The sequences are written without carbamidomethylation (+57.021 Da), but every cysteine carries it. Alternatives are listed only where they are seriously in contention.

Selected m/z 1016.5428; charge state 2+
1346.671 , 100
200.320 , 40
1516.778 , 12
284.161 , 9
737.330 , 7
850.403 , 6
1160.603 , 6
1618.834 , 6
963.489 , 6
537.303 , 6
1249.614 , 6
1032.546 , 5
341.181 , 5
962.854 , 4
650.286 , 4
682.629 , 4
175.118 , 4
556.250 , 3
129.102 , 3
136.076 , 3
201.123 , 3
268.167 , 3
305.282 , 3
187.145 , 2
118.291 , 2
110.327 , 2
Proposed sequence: TISLTGLPSQAIISGGEMTR
Match confidence: 0.90
Modified residues: none
Monoisotopic mass: 2031.0670 Da
Mass error: +2.0 ppm
Explained intensity: 62%
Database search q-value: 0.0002
Protein: Neurotrimin (LOC409091, A0A7M7R6X2)
Taxon: Apis mellifera
Measured neutral mass: 2031.071 Da
Marked peaks:
1346.671 , 100 (y13)
200.320 , 40 (none)
1516.778 , 12 (y15)
284.161 , 9 (b3-H2O)
737.330 , 7 (y7)
850.403 , 6 (y8)
1160.603 , 6 (none)
1618.834 , 6 (none)
963.489 , 6 (y9)
537.303 , 6 (none)
1249.614 , 6 (y12)
1032.546 , 5 (none)
341.181 , 5 (none)
962.854 , 4 (none)
650.286 , 4 (y6)
682.629 , 4 (none)
175.118 , 4 (y1)
556.250 , 3 (none)
129.102 , 3 (none)
136.076 , 3 (none)
201.123 , 3 (IS internal)
268.167 , 3 (none)
305.282 , 3 (none)
187.145 , 2 (a2)
118.291 , 2 (none)
110.327 , 2 (none)

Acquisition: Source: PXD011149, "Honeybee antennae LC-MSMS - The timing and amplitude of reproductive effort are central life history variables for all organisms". The biological source of the sample is Apis mellifera. Enzymatic digestion was performed using trypsin. The instrument was Q Exactive.